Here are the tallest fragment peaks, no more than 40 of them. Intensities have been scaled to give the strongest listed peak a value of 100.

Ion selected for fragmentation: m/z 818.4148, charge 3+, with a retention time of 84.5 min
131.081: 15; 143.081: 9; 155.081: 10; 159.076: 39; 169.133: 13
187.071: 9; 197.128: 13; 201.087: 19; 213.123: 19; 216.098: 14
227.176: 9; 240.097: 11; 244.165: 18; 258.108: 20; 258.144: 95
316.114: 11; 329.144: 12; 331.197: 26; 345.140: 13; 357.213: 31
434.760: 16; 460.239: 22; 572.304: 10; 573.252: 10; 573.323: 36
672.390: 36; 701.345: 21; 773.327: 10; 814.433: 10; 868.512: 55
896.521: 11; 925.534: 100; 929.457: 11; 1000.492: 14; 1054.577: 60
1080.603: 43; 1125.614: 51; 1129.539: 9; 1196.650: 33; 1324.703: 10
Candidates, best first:
#1 SAVVSQEIDAEQAAEGPVVIESPK | 99%
Monoisotopic mass: 2452.2333 Da
Error: -4.4 ppm
Ions assigned:
131.081: 15 <a2>; 143.081: 9 <internal-AA>; 155.081: 10 <internal-GP>; 159.076: 39 <b2>; 169.133: 13 <internal-PV-CO>
187.071: 9 <internal-DA>; 197.128: 13 <internal-PV>; 201.087: 19 <internal-AE>; 213.123: 19 <none>; 216.098: 14 <internal-SQ>
227.176: 9 <none>; 240.097: 11 <internal-QE-H2O>; 244.165: 18 <y2>; 258.108: 20 <internal-QE>; 258.144: 95 <b3>
316.114: 11 <internal-DAE>; 329.144: 12 <internal-AEQ>; 331.197: 26 <y3>; 345.140: 13 <internal-SQE>; 357.213: 31 <b4>
434.760: 16 <y8++>; 460.239: 22 <y4>; 572.304: 10 <b6>; 573.252: 10 <none>; 573.323: 36 <y5>
672.390: 36 <y6>; 701.345: 21 <b7>; 773.327: 10 <none>; 814.433: 10 <b8>; 868.512: 55 <y8>
896.521: 11 <none>; 925.534: 100 <y9>; 929.457: 11 <b9>; 1000.492: 14 <b10>; 1054.577: 60 <y10>
1080.603: 43 <none>; 1125.614: 51 <y11>; 1129.539: 9 <b11>; 1196.650: 33 <y12>; 1324.703: 10 <y13>

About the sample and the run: The sample was prepared from Marchantia polymorpha. The protein sample was treated with trypsin for digestion. Run on Orbitrap Exploris 480, fragmented with HCD.